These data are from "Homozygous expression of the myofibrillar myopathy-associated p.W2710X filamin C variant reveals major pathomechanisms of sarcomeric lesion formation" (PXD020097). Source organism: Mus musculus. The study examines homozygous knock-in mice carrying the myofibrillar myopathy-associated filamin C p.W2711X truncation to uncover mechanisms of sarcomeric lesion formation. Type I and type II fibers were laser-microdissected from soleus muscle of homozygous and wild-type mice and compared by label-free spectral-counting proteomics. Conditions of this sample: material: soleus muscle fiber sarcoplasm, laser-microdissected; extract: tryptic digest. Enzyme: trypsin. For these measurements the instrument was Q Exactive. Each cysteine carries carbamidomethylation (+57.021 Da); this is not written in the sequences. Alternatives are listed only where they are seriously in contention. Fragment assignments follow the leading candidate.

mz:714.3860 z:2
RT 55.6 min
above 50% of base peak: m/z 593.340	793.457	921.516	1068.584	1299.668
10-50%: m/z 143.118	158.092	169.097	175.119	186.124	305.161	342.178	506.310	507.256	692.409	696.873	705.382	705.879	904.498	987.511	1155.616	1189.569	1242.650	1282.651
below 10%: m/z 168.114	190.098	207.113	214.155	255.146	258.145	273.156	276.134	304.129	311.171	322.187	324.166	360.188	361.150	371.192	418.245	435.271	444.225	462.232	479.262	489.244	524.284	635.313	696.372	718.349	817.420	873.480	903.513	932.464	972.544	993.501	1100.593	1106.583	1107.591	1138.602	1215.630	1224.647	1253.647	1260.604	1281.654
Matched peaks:
m/z 793.457: y7
m/z 1299.668: y12
m/z 921.516: y8
m/z 593.340: y5
m/z 1068.584: y9
m/z 705.879: precursor-17^2
m/z 692.409: y6
m/z 1155.616: y10
m/z 705.382: precursor-18^2
m/z 175.119: y1
m/z 1242.650: y11
m/z 186.124: b2
m/z 305.161: y2-17
m/z 507.256: b5
m/z 506.310: y4
m/z 158.092: y1-17
m/z 342.178: b4-18
m/z 1282.651: y12-17
m/z 169.097: b2-17
m/z 479.262: a5
m/z 435.271: y3
m/z 322.187: y2
m/z 993.501: b10
m/z 1107.591: b11 M+1
m/z 489.244: b5-18
m/z 1106.583: b11
m/z 273.156: b3
m/z 1281.654: y12-18
m/z 168.114: b2-18
m/z 1224.647: y11-18
m/z 635.313: b6
m/z 258.145: VSA internal
m/z 255.146: b3-18
m/z 360.188: b4
m/z 1253.647: b12
m/z 418.245: y3-17
m/z 817.420: b8-18
m/z 718.349: b7-18
m/z 903.513: y8-18
m/z 276.134: FQ internal
Peptide: KGSSFQTVSALFR, 99%
Molecular formula: C64H102N18O19
Calculated mass: 1426.7569 Da
Mass error: +0.4 ppm
Bonds covered: 12 of 12
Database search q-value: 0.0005
Measured neutral mass: 1426.757 Da
Residues whose order the peaks leave open: none